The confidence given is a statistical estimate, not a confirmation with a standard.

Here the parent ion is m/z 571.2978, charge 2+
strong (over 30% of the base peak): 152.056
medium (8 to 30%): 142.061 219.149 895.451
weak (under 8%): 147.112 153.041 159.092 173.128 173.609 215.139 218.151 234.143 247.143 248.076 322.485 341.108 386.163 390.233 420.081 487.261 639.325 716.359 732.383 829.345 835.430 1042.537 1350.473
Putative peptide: VFYNDVGISK (prob. 0.99)
Chemical formula: C53H80N12O16 | Theoretical neutral mass: 1140.5815 Da | Precursor error: -0.4 ppm | Matched intensity: 25% | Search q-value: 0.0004 | Source protein: Uncharacterized protein ZK632.11 (ZK632.11, P34656) | Residues: 146-155 | Organism: Caenorhabditis elegans | Observed mass: 1140.581 Da | Order not fixed by the main ion series: V1-F2, N4-I8
Labelled peaks:
147.112  y1+
219.149  a2+
234.143  y2+
247.143  b2+
386.163  int NDVG
732.383  y7+
895.451  y8+

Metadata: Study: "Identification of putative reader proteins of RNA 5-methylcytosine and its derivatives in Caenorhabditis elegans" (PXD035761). The sample originates from Caenorhabditis elegans. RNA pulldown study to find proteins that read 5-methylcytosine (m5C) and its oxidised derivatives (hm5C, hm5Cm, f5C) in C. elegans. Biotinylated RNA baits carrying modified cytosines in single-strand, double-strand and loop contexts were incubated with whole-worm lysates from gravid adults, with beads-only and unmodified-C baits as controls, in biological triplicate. Experimental condition: material: whole worm lysate, RNA bait pulldown; time: gravid adult; medium: NGM plates with E. coli HB101. For digestion, trypsin was used. The mass spectrometer was Q Exactive. Peaks come from MaxQuant's processed lists, in which most multiply charged fragments are given as 1+.